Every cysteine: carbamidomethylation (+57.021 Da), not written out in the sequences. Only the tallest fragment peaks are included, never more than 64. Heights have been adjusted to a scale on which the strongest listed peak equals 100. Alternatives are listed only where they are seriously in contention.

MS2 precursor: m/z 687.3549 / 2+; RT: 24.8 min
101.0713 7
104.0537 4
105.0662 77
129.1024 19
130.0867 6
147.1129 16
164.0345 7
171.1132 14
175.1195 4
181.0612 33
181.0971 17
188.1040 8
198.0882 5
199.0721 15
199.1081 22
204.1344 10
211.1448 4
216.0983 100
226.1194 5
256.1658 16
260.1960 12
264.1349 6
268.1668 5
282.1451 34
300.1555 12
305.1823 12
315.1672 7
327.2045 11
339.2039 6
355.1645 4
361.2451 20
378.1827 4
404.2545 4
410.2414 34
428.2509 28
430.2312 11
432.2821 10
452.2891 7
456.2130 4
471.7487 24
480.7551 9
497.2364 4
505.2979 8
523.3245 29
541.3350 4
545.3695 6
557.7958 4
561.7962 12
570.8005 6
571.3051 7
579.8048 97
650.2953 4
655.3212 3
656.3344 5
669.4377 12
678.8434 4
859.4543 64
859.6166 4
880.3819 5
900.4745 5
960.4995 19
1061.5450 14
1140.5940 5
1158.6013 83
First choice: SQPTTPQETVTGK (confidence 99%)
Modifications: none
Elemental formula: C57H96N16O23
Calculated mass: 1372.6834 Da
Error: +8.6 ppm
Intensity explained: 63%
Cleavages seen: 9 of 12
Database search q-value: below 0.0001
Taxon: Mus musculus
Order taken from the database: S1-Q2, P6-E8
Peaks accounted for: 101.07: Imm-Q | 129.10: y_1-H2O | 130.09: y_1-NH3 | 147.11: y_1 | 171.11: PT-CO internal | 181.10: PT-H2O internal | 188.10: a_2 | 198.09: b_2-H2O | 199.07: b_2-NH3 | 199.11: PT internal | 204.13: y_2 | 216.10: b_2 | 226.12: QP internal | 282.15: PTT-H2O internal | 300.16: PTT internal | 305.18: y_3 | 355.16: PQE internal | 404.25: y_4 | 430.23: y_8++ | 456.21: TPQE internal | 471.75: y_9-H2O++ | 480.76: y_9++ | 497.24: b_5-H2O | 505.30: y_5 | 570.80: y_11-H2O++ | 571.31: y_11-H2O++ M+1 | 579.80: y_11++ | 859.45: y_8 | 960.50: y_9 | 1061.55: y_10 | 1140.59: y_11-H2O | 1158.60: y_11

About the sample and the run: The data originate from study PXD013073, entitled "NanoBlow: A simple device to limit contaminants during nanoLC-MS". The sample analysed here came from Mus musculus. For digestion, trypsin was used. Acquisition: HCD on Q Exactive.